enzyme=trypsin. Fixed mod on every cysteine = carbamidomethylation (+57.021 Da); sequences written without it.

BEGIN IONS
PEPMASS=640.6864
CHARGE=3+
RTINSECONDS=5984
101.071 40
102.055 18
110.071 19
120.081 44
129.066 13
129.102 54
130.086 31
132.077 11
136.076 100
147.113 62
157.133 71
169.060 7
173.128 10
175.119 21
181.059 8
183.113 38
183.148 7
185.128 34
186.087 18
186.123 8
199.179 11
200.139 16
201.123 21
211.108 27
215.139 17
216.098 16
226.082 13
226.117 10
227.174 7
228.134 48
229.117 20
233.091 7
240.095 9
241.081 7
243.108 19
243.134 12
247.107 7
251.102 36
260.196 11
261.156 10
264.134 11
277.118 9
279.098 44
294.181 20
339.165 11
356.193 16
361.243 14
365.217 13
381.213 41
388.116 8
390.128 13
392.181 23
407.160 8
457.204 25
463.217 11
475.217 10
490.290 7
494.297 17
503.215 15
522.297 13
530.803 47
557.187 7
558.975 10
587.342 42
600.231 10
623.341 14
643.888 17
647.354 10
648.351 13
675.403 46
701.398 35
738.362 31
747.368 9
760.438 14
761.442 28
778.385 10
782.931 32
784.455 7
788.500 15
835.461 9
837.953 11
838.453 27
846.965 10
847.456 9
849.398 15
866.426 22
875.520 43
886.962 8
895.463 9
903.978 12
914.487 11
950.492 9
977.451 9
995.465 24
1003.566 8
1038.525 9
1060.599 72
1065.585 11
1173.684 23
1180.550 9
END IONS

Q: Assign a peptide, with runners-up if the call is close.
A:
- LNQYDLLGQSIGKETIK (confidence 0.99)

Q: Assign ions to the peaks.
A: imm(Q) = 101.07, imm(E) = 102.06, y1-18 = 129.10, y1-17 = 130.09, imm(Y) = 136.08, y1 = 147.11, int. SI-28 = 173.13, int. SI-18 = 183.11, int. GQ = 186.09, int. GK = 186.12, int. LL-28 = 199.18, a2 = 200.14, int. SI = 201.12, b2-17 = 211.11, int. TI = 215.14, int. QS = 216.10, int. LL = 227.17, b2 = 228.13, int. DL = 229.12, int. NQ = 243.11, int. YD-28 = 251.10, y2 = 260.20, int. YD = 279.10, b3-17 = 339.17, b3 = 356.19, y3 = 361.24, int. YDL = 392.18, y4 = 490.29, y10^2 = 530.80, y11^2 = 587.34, y12^2 = 643.89, y6 = 675.40, y13^2 = 701.40, b6 = 747.37, y14^2 = 782.93, y15-18^2 = 837.95, y15-17^2 = 838.45, y15^2 = 846.97, y8 = 875.52, y16-17^2 = 895.46, y16^2 = 903.98, y10 = 1060.60, y11 = 1173.68
Probably co-isolated: ALYDYDGQEQDELSFK [z=3] - b2 = 185.13, y2 = 294.18, y3 = 381.21, b4 = 463.22, y4 = 494.30, y5 = 623.34, y6 = 738.36, y7 = 866.43, y8 = 995.47, y10 = 1180.55